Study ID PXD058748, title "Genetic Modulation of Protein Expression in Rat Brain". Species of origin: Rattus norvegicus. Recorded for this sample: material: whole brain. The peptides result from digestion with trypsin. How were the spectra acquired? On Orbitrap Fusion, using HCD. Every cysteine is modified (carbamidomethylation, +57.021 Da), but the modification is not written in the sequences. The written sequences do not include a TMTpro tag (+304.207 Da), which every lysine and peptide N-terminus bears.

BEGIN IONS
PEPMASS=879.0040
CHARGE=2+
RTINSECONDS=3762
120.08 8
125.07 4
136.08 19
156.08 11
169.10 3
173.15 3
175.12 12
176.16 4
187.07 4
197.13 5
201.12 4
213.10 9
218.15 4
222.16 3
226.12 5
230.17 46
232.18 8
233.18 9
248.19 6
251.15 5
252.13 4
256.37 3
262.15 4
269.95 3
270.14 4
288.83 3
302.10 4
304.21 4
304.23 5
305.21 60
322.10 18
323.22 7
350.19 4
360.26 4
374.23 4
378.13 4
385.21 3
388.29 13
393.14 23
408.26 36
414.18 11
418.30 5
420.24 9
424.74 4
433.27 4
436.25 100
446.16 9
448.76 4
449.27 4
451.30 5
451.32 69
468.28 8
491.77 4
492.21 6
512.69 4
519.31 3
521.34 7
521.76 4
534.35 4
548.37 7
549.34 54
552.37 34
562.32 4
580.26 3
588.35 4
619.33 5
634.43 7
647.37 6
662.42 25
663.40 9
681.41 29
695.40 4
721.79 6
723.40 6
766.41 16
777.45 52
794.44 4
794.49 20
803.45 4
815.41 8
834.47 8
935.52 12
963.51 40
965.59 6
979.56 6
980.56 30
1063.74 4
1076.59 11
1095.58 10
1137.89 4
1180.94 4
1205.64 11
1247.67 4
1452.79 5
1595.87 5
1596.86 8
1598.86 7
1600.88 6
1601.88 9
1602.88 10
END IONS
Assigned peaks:
GE internal: 187.07
DGE internal: 302.10
intact tag: 305.21
a1: 408.26
b1: 436.25
y1: 451.32
a2: 521.34
y2-H2O: 534.35
b2: 549.34
y2: 552.37
a3: 634.43
b3: 662.42
y3-H2O: 663.40
y3: 681.41
b4: 777.45
y4: 794.49
b5: 834.47
a6: 935.52
b6: 963.51
y6: 980.56
b7: 1076.59
y7: 1095.58
b8: 1205.64
Peptide call: MLLDGEIETK
How sure: 99%
Other candidates: none
Theoretical neutral mass: 1755.9938 Da
Explained intensity: 55%
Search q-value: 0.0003
Observed mass: 1755.993 Da
Order taken from the database: none